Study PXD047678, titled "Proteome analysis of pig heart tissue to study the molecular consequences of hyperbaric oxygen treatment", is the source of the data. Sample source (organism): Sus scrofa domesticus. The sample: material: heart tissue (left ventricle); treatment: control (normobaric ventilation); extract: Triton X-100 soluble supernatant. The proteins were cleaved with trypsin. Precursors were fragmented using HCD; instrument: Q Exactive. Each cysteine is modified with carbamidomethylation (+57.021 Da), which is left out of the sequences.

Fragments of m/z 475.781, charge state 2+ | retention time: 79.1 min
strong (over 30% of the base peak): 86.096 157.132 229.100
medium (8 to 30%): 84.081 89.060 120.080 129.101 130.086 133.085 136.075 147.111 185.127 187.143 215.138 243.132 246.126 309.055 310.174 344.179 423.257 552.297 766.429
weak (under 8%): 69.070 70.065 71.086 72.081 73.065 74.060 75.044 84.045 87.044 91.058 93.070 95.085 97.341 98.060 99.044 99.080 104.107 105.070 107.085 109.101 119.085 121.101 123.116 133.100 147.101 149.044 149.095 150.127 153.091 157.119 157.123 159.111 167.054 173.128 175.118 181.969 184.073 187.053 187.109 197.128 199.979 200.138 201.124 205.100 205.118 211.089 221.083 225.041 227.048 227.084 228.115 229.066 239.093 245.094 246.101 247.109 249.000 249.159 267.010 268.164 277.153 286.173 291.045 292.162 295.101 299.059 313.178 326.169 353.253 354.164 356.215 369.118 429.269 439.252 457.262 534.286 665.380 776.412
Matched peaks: imm. L/I at 86.10, a2+ at 157.13, y2+ at 310.17, internal TLE at 344.18, b2+ at 185.13, internal LT at 215.14, y1+ at 147.11, internal LT-CO at 187.14, y1-H2O+ at 129.10, imm. Y at 136.08, y6+ at 766.43, y1-NH3+ at 130.09, internal LE at 243.13, y3+ at 423.26, imm. K-NH3 at 84.08, y4+ at 552.30, internal LTLE at 457.26, y5+ at 665.38, internal LT-H2O at 197.13, imm. T at 74.06, imm. E-H2O at 84.05, internal IY-CO at 249.16, y2-H2O+ at 292.16, y4-H2O+ at 534.29, internal TLE-H2O at 326.17, b3-H2O+ at 268.16, b3+ at 286.17, internal IY at 277.15, internal LEI at 356.22
Leading candidate: ALTLEIYK, probability 0.99
Chemical formula: C45H75N9O13
Monoisotopic mass: 949.5484 Da
Intensity explained: 62%
Bonds covered: 6 of 7
Species: Sus scrofa
Residues the ladder does not order: A1-L2